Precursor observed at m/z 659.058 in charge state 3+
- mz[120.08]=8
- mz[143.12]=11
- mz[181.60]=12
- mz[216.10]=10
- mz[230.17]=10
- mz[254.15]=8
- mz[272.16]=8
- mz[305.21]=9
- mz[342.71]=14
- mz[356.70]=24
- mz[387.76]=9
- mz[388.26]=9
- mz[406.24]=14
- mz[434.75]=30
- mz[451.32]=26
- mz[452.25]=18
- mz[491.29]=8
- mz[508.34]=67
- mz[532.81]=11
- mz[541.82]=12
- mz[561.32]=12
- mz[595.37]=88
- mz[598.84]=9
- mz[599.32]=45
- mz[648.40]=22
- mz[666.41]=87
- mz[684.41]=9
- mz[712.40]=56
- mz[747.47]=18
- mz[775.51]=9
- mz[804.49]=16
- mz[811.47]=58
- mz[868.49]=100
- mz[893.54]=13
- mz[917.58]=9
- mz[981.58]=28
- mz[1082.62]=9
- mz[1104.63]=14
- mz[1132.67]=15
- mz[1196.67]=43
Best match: (tmtpro)-M(ox)FLVGLTGGIASGK(tmtpro)
Certainty: 0.99
Other contenders: none
Chemical formula: C77[13C]14H153N17[15N]4O24S | Backbone bonds with an ion: 12 of 13 | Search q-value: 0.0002 | Precursor neutral mass: 1974.152 Da | Order not fixed by the main ion series: none
Assignments:
- mz[120.08]=8 "imm(F)"
- mz[143.12]=11 "?"
- mz[181.60]=12 "?"
- mz[216.10]=10 "int TGG"
- mz[230.17]=10 "?"
- mz[254.15]=8 "int GLT-H2O"
- mz[272.16]=8 "int GLT"
- mz[305.21]=9 "whole tag"
- mz[342.71]=14 "?"
- mz[356.70]=24 "?"
- mz[387.76]=9 "?"
- mz[388.26]=9 "?"
- mz[406.24]=14 "?"
- mz[434.75]=30 "?"
- mz[451.32]=26 "y1"
- mz[452.25]=18 "b1"
- mz[491.29]=8 "?"
- mz[508.34]=67 "y2"
- mz[532.81]=11 "?"
- mz[541.82]=12 "?"
- mz[561.32]=12 "?"
- mz[595.37]=88 "y3"
- mz[598.84]=9 "?"
- mz[599.32]=45 "b2"
- mz[648.40]=22 "y4-H2O"
- mz[666.41]=87 "y4"
- mz[684.41]=9 "a3"
- mz[712.40]=56 "b3"
- mz[747.47]=18 "b4-CH4SO"
- mz[775.51]=9 "?"
- mz[804.49]=16 "b5-CH4SO"
- mz[811.47]=58 "b4"
- mz[868.49]=100 "b5"
- mz[893.54]=13 "y7"
- mz[917.58]=9 "b6-CH4SO"
- mz[981.58]=28 "b6"
- mz[1082.62]=9 "b7"
- mz[1104.63]=14 "?"
- mz[1132.67]=15 "b9-CH4SO"
- mz[1196.67]=43 "b9"

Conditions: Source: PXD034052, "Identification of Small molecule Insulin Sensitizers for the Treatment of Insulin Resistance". The sample analysed here came from Mus musculus. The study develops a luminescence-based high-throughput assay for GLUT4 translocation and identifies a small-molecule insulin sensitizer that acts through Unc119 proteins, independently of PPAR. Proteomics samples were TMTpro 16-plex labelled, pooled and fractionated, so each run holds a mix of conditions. Recorded for this sample: multiplex: pooled TMTpro-16plex channels of mixed experimental conditions. Peptides were produced with trypsin as the protease. Spectra were acquired by HCD fragmentation; the instrument was Orbitrap Eclipse.